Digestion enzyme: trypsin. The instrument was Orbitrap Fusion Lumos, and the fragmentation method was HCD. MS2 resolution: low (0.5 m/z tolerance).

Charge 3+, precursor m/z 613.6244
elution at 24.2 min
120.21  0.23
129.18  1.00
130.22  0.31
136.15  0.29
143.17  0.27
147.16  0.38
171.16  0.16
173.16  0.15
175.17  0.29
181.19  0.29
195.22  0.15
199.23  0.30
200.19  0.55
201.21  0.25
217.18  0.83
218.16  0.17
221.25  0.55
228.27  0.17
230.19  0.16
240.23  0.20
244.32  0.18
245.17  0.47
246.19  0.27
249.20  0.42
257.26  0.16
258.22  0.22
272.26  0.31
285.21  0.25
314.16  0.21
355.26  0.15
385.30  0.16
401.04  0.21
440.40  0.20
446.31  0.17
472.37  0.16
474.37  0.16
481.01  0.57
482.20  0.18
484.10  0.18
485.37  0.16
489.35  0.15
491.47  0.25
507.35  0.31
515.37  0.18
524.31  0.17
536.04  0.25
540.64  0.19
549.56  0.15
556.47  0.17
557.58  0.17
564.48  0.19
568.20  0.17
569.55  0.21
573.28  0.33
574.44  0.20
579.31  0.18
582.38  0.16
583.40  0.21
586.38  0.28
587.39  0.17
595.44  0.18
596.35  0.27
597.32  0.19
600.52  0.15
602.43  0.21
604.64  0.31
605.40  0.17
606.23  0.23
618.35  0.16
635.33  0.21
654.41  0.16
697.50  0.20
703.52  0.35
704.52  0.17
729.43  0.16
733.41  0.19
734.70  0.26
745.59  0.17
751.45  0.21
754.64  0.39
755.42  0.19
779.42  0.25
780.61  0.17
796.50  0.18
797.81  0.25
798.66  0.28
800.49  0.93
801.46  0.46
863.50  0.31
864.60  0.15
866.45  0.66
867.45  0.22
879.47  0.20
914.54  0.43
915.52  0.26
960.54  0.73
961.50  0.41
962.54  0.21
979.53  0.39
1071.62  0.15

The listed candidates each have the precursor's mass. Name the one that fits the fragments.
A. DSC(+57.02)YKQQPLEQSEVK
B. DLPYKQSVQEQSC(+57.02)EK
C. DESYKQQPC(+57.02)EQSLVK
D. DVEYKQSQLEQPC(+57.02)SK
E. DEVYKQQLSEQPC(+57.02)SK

Option: C; peptide: DESYKQQPC(+57.02)EQSLVK. Matched b and y ions: 4 for A, 5 for B, 15 for C, 7 for D and 10 for E.

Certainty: 99%
Interpreted peaks:
y1 147.16
y4 446.31
y5 574.44
y6 703.52
y7 863.50
y8 960.54
y8(2+) 481.01
y12(2+) 754.64
b2 245.17
b6 751.45
b7 879.47
b7(2+) 440.40
b11(2+) 697.50
y1-H2O 129.18
y2-H2O 228.27
b3-H2O 314.16
b6-H2O 733.41
a2 217.18
imm Y 136.15
y6 13C 704.52
y7 13C 864.60
y8 13C 961.50